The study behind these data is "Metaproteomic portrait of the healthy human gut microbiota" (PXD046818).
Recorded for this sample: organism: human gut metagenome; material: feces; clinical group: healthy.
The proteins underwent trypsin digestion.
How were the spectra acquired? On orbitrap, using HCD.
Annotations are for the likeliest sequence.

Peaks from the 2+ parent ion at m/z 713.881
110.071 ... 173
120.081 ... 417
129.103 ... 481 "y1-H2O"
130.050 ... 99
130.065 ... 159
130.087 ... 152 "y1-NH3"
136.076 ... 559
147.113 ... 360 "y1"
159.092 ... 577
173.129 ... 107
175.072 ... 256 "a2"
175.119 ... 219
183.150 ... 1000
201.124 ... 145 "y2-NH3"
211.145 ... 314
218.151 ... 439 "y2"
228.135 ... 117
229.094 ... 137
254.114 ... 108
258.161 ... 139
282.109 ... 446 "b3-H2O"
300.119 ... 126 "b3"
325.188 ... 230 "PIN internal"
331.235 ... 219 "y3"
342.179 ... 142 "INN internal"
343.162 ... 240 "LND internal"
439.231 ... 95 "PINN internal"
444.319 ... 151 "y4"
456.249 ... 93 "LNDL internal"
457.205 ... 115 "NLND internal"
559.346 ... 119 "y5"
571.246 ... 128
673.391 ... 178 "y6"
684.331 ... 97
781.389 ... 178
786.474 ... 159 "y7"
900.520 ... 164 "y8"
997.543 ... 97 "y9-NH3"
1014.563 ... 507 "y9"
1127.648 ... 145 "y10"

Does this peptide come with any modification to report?
No, there is none to report.

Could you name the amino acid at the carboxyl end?
The residue is lysine (K).

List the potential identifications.
DSPINNLNDLLAK
Conf.: very high, 99%
Also possible: none in contention

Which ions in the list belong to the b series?
b3.